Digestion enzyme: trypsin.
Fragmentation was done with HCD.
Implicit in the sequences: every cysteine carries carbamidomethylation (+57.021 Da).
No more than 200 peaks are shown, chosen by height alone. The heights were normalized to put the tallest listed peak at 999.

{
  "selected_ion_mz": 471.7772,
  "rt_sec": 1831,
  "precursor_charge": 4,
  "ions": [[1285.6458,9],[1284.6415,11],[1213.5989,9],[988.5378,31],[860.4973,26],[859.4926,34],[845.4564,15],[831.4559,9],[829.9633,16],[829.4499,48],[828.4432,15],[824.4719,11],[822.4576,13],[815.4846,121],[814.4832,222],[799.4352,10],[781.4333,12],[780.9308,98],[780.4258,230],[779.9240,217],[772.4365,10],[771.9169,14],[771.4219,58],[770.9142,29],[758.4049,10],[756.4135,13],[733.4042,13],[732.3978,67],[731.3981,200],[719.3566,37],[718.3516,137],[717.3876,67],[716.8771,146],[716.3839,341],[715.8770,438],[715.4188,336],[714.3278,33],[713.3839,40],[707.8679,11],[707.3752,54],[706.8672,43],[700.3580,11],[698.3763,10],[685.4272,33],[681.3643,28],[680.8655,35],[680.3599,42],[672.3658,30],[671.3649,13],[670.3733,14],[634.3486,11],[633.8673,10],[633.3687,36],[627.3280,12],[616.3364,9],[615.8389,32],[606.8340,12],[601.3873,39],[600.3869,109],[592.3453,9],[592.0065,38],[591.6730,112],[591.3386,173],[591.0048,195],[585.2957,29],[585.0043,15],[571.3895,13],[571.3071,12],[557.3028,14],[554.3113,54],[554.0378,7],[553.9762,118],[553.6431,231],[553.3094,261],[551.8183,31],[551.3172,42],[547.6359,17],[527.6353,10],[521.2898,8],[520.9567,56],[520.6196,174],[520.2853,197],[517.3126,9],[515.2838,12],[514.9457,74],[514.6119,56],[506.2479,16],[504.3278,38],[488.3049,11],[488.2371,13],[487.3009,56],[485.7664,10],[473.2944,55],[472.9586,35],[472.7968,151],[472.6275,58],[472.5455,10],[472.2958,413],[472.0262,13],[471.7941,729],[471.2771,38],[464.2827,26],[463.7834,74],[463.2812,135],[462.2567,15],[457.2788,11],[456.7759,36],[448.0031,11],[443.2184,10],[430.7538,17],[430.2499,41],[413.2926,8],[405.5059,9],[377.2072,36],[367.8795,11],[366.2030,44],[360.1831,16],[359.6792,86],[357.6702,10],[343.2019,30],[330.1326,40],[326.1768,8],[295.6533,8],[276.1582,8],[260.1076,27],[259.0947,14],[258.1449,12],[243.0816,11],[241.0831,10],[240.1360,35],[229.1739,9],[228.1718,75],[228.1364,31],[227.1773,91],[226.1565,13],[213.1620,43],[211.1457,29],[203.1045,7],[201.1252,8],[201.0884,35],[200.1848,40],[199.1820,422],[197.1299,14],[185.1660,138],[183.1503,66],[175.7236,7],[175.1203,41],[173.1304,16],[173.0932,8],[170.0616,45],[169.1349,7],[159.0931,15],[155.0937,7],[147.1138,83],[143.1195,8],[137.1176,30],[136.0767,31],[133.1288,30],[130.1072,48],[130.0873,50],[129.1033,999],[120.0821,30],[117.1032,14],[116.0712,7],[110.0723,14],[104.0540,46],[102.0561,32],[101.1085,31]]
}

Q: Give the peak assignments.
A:
* 147.1138 = y1 +K
* 276.1582 = y2 +E
* 377.2072 = y3 +T
* 506.2479 = y4 +E
* 634.3486 = y5 +K
* 731.3981 = y6 +P
* 366.2030 = y6²⁺
* 859.4926 = y7 +K
* 430.2499 = y7²⁺
* 988.5378 = y8 +E
* 551.3172 = y9²⁺ +L
* 367.8795 = y9³⁺
* 615.8389 = y10²⁺ +E
* 680.3599 = y11²⁺ +E
* 715.8770 = y12²⁺ +A
* 779.9240 = y13²⁺ +K
* 520.2853 = y13³⁺
* 553.3094 = y14³⁺ +V
* 591.0048 = y15³⁺ +L
* 227.1773 = b2 +LL
* 129.1033 = y1-H2O
* 130.0873 = y1-NH3
* 258.1449 = y2-H2O
* 488.2371 = y4-H2O
* 713.3839 = y6-H2O
* 485.7664 = y8-H2O²⁺
* 606.8340 = y10-H2O²⁺
* 706.8672 = y12-H2O²⁺
* 770.9142 = y13-H2O²⁺
* 199.1820 = a2
* 173.0932 = AE-CO internal
* 185.1660 = LV-CO internal
* 201.0884 = AE internal
* 213.1620 = LV internal
* 226.1565 = KP internal
* 228.1718 = VK internal
* 241.0831 = EE-H2O internal
* 259.0947 = EE internal
* 330.1326 = AEE internal
* 443.2184 = AEEL internal
* 585.2957 = PKETE internal
* 101.1085 = imm(K)
* 102.0561 = imm(E)
* 130.1072 = y1-H2O M+1
* 200.1848 = a2 M+1
* 229.1739 = VK internal M+1
* 430.7538 = y7²⁺ M+1
* 520.6196 = y13³⁺ M+1
* 520.9567 = y13³⁺ M+2
* 521.2898 = y13³⁺ M+3
* 551.8183 = y9²⁺ M+1
* 553.6431 = y14³⁺ M+1
* 553.9762 = y14³⁺ M+2
* 554.3113 = y14³⁺ M+3
* 591.3386 = y15³⁺ M+1
* 591.6730 = y15³⁺ M+2
* 592.0065 = y15³⁺ M+3
* 616.3364 = y10²⁺ M+1
* 680.8655 = y11²⁺ M+1
* 681.3643 = y11²⁺ M+2
* 707.3752 = y12-H2O²⁺ M+1
* 716.3839 = y12²⁺ M+1
* 732.3978 = y6 M+1
* 733.4042 = y6 M+2
* 780.4258 = y13²⁺ M+1
* 780.9308 = y13²⁺ M+2
* 781.4333 = y13²⁺ M+3
* 860.4973 = y7 M+1

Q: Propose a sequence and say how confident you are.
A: {"LLVKAEELEKPKETEK": 0.99}

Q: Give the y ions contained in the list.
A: y1, y2, y3, y4, y5, y6, y7, y8, y9, y10, y11, y12, y13, y14 and y15.